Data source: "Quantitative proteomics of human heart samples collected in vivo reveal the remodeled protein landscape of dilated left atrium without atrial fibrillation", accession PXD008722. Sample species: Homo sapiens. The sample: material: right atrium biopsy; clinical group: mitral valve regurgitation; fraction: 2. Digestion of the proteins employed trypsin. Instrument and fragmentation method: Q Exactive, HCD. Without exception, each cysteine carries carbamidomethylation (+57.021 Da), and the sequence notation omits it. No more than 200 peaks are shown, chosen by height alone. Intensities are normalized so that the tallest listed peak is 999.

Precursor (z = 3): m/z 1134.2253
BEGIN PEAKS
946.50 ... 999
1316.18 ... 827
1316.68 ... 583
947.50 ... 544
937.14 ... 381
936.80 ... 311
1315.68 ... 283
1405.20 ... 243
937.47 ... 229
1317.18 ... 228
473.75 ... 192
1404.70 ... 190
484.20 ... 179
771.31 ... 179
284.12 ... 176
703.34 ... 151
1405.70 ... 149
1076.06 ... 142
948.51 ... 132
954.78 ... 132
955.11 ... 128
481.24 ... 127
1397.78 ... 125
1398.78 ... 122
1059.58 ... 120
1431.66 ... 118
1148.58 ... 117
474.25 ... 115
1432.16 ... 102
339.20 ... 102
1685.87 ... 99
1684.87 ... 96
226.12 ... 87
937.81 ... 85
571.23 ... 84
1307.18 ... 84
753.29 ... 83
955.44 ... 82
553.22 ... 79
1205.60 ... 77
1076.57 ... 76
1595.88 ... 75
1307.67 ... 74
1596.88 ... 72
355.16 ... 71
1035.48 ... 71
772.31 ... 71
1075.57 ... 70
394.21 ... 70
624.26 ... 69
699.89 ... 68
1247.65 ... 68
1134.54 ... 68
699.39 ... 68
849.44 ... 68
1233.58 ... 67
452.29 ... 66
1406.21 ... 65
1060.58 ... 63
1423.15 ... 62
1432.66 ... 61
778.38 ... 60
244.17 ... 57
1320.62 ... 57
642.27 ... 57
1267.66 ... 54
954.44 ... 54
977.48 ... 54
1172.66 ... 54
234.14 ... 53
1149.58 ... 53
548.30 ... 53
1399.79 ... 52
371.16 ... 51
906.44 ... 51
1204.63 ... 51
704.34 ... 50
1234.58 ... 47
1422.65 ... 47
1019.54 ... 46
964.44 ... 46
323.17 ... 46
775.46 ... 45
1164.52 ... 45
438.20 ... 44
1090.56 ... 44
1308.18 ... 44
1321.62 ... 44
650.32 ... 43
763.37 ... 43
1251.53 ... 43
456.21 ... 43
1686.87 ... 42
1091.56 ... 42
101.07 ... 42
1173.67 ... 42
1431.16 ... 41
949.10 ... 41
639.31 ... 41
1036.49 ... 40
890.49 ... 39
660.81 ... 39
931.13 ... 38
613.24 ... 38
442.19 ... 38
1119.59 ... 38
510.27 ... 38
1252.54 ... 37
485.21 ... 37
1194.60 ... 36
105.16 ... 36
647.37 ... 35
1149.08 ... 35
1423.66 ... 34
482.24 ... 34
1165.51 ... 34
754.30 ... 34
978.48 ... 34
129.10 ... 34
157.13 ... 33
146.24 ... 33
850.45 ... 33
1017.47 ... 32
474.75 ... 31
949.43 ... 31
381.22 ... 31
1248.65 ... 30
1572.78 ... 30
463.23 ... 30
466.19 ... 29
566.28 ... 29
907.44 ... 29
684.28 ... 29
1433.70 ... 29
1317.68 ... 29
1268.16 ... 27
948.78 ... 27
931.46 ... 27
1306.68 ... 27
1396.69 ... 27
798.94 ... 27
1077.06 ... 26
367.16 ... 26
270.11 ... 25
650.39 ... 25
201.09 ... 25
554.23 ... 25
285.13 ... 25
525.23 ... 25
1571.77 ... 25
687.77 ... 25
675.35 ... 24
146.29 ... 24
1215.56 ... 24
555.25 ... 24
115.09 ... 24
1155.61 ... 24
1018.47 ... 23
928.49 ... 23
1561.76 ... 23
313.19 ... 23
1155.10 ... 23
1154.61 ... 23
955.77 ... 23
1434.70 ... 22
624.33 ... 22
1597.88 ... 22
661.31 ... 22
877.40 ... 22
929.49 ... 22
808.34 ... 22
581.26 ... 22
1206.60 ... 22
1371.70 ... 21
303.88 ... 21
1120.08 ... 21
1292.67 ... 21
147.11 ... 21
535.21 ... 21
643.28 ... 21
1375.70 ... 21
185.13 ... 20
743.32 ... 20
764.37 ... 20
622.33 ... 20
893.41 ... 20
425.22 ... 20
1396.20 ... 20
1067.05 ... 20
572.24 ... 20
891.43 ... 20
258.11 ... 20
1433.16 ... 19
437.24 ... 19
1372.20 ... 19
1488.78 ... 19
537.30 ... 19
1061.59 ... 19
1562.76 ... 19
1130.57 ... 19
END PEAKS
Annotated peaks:
- y1, 147.11
- y2, 244.17
- y3, 381.22
- y4, 510.27
- y5, 639.31
- y7, 849.44
- y7++, 425.22
- y8, 946.50
- y8++, 473.75
- y9, 1059.58
- y10, 1172.66
- y12, 1397.78
- y12++, 699.39
- y14, 1595.88
- y21++, 1075.57
- y26++, 1315.68
- b2, 201.09
- b5, 456.21
- b6, 571.23
- b7, 642.27
- b8, 771.31
- b12, 1164.52
- b13, 1251.53
- y1-H2O, 129.10
- y8-H2O, 928.49
- y21-NH3++, 1067.05
- y26-H2O++, 1306.68
- y26-NH3++, 1307.18
- y27-NH3++, 1371.70
- b3-H2O, 270.11
- b4-H2O, 367.16
- b5-H2O, 438.20
- b6-H2O, 553.22
- b7-H2O, 624.26
- a8, 743.32
- int. ADA, 258.11
- int. PAD, 284.12
- int. PPQ, 323.17
- int. PQL, 339.20
- int. PADA, 355.16
- int. SPAD, 371.16
- int. PPQA, 394.21
- int. PPIE, 437.24
- int. PQLL, 452.29
- int. PPQAS, 481.24
- int. PADAE, 484.20
- int. PTPQL, 537.30
- int. PPIEE, 566.28
- int. PADAEP, 581.26
- int. PTPQLL, 650.39
- int. PPIEEH, 703.34
- immonium Q, 101.07
- int. PAD 13C, 285.13
- y8++ 13C, 474.25
- y8++ 13C2, 474.75
- int. PPQAS 13C, 482.24
- int. PADAE 13C, 485.21
- b6-H2O 13C, 554.23
- b6 13C, 572.24
- b7 13C, 643.28
- y12++ 13C, 699.89
- int. PPIEEH 13C, 704.34
- b8 13C, 772.31
- y7 13C, 850.45
- y8-H2O 13C, 929.49
- y8 13C, 947.50
- y8 13C2, 948.51
- y9 13C, 1060.58
- y9 13C2, 1061.59
- y21++ 13C, 1076.06
- y21++ 13C2, 1076.57
- y21++ 13C3, 1077.06
- b12 13C, 1165.51
- y10 13C, 1173.67
- b13 13C, 1252.54
- y26-NH3++ 13C, 1307.67
- y26-NH3++ 13C2, 1308.18
- y26++ 13C, 1316.18
- y26++ 13C2, 1316.68
- y26++ 13C3, 1317.18
- y27-NH3++ 13C, 1372.20
- y12 13C, 1398.78
- y12 13C2, 1399.79
- y14 13C, 1596.88
- y14 13C2, 1597.88
Putative peptide: EASPADAEPPQASPGQGAGSPTPQLLPPIEEHPK (99%)
Chemical formula: C148H230N40O52
Precursor error: -1.2 ppm
Explained intensity: 57%
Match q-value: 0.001
Protein: Myosin-binding protein H-like (MYBPHL, A2RUH7)
Protein positions: 19-52
Organism: Homo sapiens
Precursor neutral mass: 3399.654 Da